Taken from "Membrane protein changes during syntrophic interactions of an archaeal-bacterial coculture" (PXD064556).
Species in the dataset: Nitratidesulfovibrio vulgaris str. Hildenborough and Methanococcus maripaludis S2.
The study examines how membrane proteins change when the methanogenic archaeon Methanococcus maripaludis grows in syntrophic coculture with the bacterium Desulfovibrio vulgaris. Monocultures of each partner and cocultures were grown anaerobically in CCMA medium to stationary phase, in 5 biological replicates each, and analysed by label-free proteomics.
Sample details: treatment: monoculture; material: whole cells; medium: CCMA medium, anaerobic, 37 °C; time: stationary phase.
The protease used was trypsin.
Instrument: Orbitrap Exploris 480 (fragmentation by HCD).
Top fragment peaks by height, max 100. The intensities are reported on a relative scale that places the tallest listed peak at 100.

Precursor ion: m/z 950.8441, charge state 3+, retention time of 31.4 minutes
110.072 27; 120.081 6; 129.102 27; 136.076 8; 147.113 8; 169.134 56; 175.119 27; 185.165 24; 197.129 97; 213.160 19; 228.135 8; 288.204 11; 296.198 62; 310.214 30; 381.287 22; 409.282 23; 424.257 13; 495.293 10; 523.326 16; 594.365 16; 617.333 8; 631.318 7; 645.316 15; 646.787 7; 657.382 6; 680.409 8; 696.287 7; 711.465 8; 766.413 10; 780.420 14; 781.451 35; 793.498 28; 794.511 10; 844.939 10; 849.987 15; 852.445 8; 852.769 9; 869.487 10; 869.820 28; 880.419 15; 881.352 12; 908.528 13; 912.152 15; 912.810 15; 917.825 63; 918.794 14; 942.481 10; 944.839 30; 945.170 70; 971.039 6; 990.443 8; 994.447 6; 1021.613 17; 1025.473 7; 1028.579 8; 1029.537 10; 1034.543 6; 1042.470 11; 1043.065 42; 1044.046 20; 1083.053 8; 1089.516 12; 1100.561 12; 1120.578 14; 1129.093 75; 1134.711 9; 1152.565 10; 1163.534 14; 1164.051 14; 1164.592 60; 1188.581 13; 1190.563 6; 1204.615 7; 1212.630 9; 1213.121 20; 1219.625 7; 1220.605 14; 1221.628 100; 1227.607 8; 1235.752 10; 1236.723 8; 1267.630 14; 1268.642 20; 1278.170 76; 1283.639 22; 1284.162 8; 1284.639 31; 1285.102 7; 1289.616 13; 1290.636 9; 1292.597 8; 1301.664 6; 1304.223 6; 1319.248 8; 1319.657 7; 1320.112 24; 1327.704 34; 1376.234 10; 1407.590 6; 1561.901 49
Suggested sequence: VPVINAGDGSNQHPTQTLLDLYTIKR (near certain)
Mods: none
Share of listed intensity explained: 68%
Backbone bonds with an ion: 17 of 25
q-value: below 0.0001
From protein: Aspartate carbamoyltransferase catalytic subunit (pyrB, Q6LWQ0)
Protein positions: 119-144
Measured neutral mass: 2849.510 Da
Residues whose order the peaks leave open: G9-S10, N11-Q12, P14-Q16, T17-L18, Y22-K25
Interpreted peaks: 110.072 = imm. H, 136.076 = imm. Y, 169.134 = a2, 175.119 = y1, 185.165 = internal-VI-CO, 197.129 = b2, 213.160 = internal-VI, 228.135 = internal-IN, 296.198 = b3, 310.214 = internal-PVI, 381.287 = a4, 409.282 = b4, 424.257 = internal-PVIN, 495.293 = internal-PVINA, 523.326 = b5, 594.365 = b6, 645.316 = b13(2+), 680.409 = y5, 766.413 = b8, 781.451 = y13(2+), 793.498 = y6, 849.987 = y14(2+), 852.445 = y23(3+), 908.528 = y7, 917.825 = y25(3+), 944.839 = p-H2O(3+), 945.170 = p-NH3(3+), 971.039 = y16(2+), 1021.613 = y8, 1034.543 = y18-NH3(2+), 1043.065 = y18(2+), 1100.561 = y19(2+), 1120.578 = y20-NH3(2+), 1129.093 = y20(2+), 1152.565 = b12, 1164.592 = y21(2+), 1212.630 = y22-H2O(2+), 1213.121 = y22-NH3(2+), 1221.628 = y22(2+), 1235.752 = y10, 1278.170 = y23(2+), 1289.616 = b13, 1327.704 = y24(2+), 1376.234 = y25(2+), 1561.901 = y13